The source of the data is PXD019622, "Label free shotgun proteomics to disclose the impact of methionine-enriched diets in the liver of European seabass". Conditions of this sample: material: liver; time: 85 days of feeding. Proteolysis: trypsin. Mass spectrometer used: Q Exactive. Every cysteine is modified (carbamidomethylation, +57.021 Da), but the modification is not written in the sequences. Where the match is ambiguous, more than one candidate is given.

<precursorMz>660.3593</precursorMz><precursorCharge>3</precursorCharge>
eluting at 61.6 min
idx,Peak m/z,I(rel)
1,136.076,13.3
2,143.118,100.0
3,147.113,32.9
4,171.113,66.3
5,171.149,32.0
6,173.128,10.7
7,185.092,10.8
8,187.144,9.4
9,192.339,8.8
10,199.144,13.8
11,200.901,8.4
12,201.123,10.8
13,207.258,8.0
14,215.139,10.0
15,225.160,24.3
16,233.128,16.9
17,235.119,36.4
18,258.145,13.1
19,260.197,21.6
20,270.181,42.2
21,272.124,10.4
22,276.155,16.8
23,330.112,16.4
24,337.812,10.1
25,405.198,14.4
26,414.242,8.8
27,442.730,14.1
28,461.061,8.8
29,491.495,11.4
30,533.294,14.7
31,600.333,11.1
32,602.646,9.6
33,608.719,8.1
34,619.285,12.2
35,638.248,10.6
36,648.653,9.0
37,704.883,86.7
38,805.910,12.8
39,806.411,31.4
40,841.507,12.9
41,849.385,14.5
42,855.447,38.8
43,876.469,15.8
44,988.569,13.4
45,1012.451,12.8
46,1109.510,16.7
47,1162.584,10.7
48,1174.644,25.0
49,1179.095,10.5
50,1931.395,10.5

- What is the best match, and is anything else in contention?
  - GLVVSDPHWKDIVKEEK: 99%

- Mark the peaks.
  a2+ = 143.118 | y1+ = 147.113 | b2+ = 171.113 | VV-CO internal = 171.149 | VV internal = 199.144 | PH internal = 235.119 | y2-H2O+ = 258.145 | b3+ = 270.181 | y2+ = 276.155 | y3+ = 405.198 | y4+ = 533.294 | y11++ = 704.883 | y13++ = 805.910 | y14++ = 855.447 | y8+ = 988.569 | y9+ = 1174.644

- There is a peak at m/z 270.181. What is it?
  The peak at m/z 270.181 comes from b3+, that is, the first 3 residues (GLV), charge 1+.